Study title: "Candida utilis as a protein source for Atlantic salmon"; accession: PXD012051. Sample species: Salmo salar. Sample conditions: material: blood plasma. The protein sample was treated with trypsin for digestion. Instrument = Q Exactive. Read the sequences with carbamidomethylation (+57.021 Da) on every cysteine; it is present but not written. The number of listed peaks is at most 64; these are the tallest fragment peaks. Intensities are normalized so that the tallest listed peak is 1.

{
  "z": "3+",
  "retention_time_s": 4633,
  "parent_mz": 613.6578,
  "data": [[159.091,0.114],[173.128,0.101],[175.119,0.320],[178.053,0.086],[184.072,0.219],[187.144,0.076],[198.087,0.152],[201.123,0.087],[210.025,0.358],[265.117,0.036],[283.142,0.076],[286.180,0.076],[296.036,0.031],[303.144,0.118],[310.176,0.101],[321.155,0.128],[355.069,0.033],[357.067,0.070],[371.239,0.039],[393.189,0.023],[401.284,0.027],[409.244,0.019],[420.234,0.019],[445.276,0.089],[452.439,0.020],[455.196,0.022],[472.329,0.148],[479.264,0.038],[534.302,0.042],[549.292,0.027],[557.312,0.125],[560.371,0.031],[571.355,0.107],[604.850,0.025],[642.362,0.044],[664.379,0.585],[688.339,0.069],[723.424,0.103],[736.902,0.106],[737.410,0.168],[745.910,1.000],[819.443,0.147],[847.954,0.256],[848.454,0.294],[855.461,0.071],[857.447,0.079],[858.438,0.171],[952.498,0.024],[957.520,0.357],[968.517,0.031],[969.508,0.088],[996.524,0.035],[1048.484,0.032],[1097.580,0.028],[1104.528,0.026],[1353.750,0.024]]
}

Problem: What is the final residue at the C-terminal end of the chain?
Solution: Residue: arginine (R).

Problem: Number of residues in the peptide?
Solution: It contains 17 residues.

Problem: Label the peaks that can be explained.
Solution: 175.119 y1, 571.355 y5, 286.180 y5(2+), 957.520 y9, 479.264 y9(2+), 557.312 y10(2+), 664.379 y12(2+), 745.910 y13(2+), 819.443 y14(2+), 847.954 y15(2+), 604.850 y11-H2O(2+), 736.902 y13-H2O(2+), 184.072 b3-H2O, 173.128 SL-CO internal, 201.123 SL internal, 265.117 YT internal, 371.239 TIR internal, 534.302 YTIR internal, 737.410 y13-H2O(2+) M+1, 848.454 y15(2+) M+1

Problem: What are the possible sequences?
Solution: GSGFYTIRPMASPSLVR
Confidence: almost certain, 99%
Could also be: none in contention

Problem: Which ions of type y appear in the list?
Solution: y1, y5, y9, y10, y12, y13, y14 and y15.

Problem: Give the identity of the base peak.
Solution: That peak, m/z 745.910, is y13(2+): the last 13 residues (YTIRPMASPSLVR), charge 2+.

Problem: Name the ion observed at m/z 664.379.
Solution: That's y12(2+) at m/z 664.379, in other words the last 12 residues (TIRPMASPSLVR), charge 2+.

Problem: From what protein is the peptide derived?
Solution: Fibrinogen-like protein 1 (fgl1, A0A1S3SVF8), residues 90 to 106.